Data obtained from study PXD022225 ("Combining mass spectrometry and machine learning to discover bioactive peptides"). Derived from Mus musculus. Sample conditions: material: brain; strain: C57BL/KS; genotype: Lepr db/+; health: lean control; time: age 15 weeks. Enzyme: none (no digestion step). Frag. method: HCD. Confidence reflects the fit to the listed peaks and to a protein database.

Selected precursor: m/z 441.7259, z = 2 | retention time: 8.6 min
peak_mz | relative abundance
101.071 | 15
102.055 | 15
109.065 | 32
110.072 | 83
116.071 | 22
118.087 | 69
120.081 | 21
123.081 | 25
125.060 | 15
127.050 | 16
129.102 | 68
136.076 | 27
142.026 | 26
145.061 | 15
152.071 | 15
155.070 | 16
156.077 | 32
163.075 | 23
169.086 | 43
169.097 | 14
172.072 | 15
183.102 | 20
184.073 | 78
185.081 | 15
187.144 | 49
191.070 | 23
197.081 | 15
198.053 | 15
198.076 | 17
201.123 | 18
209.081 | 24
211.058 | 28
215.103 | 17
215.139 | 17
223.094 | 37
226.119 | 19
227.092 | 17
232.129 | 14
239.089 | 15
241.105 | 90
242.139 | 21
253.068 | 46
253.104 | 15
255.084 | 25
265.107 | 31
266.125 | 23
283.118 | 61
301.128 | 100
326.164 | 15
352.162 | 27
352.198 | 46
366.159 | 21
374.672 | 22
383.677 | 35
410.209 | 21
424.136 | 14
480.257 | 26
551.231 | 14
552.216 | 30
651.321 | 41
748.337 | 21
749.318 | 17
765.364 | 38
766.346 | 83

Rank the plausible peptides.
TLHQNGNV
Confidence: almost certain, 98%

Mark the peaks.
mz,ion
101.071,imm Q
110.072,imm H
118.087,y1+
187.144,a2+
215.103,y2-NH3+
215.139,b2+
232.129,y2+
326.164,b6++
352.198,b3+
374.672,b7-NH3++
480.257,b4+
651.321,b6+
748.337,b7-NH3+
765.364,b7+

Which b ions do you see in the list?
b2, b3, b4, b6 and b7.